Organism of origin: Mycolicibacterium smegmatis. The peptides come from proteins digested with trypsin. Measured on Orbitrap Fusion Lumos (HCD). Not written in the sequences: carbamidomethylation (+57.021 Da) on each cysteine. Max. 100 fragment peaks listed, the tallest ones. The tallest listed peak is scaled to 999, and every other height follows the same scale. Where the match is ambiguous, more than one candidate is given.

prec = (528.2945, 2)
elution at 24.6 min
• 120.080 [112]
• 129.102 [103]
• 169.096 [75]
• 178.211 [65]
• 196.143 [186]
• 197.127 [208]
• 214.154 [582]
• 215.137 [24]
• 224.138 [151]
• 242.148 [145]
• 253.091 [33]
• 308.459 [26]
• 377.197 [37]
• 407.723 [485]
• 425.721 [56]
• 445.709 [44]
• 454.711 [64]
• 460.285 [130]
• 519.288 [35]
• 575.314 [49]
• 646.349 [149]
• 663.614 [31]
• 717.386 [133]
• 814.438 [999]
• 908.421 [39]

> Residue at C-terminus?
Residue: arginine (R).

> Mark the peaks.
y4 460.285, y5 575.314, y6 646.349, y7 717.386, y8 814.438, y8^2 407.723, b2 242.148, b2-H2O 224.138, a2 214.154, precursor-H2O^2 519.288, internal-PA 169.096, internal-TL-H2O 197.127, internal-TL 215.137

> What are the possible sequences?
1. QIPAADATLR, high

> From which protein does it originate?
D-3-phosphoglycerate dehydrogenase (serA, I7FJ29), residues 116 to 125.

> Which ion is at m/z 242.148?
The ion b2 accounts for m/z 242.148: the first 2 residues (QI), charge 1+.